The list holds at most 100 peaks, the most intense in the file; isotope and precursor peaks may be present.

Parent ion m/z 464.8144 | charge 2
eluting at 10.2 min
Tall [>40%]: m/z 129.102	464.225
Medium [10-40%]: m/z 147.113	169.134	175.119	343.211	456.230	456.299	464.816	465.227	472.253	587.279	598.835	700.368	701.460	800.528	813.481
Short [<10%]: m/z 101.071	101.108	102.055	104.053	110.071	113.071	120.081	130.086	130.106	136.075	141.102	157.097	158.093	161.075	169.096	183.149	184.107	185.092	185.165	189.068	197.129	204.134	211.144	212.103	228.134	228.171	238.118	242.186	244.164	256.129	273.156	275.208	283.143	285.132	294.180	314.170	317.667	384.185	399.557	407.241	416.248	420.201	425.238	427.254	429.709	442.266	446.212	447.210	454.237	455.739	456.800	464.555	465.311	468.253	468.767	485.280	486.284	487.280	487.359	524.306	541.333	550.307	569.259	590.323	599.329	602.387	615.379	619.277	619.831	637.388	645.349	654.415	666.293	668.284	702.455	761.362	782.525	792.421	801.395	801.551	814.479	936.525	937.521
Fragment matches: 101.11 -> a1, 129.10 -> y1-H2O, 130.09 -> y1-NH3, 130.11 -> y1-H2O 13C, 147.11 -> y1, 211.14 -> b2-NH3, 228.17 -> b2, 275.21 -> y2, 314.17 -> int(VVD), 425.24 -> b4-NH3, 427.25 -> int(VDVL), 442.27 -> b4, 456.30 -> precursor-NH3^2, 456.80 -> precursor-NH3^2 13C, 464.82 -> precursor^2, 487.36 -> y4, 524.31 -> b5-NH3, 541.33 -> b5, 602.39 -> y5, 637.39 -> b6-NH3, 654.42 -> b6, 701.46 -> y6, 782.53 -> b7, 800.53 -> y7
Shortlist: {"KVVDVLKK": "near certain"}
Modified residues: none
Error: +2.7 ppm
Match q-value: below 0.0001
Protein: Sua5/YciO/YrdC/YwlC family protein (Celly_2773, F0RB13)
Protein positions: 19-26
Measured neutral mass: 927.614 Da
Stretches of unproven order: none

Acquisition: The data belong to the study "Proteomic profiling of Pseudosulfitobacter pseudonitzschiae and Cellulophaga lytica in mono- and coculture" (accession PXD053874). The study covers Cellulophaga lytica and Pseudosulfitobacter pseudonitzschiae. Experimental condition: material: cells from agar colonies; medium: RMAR agar (1.2% agar). Digestion protease: trypsin. How were the spectra acquired? On Orbitrap Exploris 480, using HCD.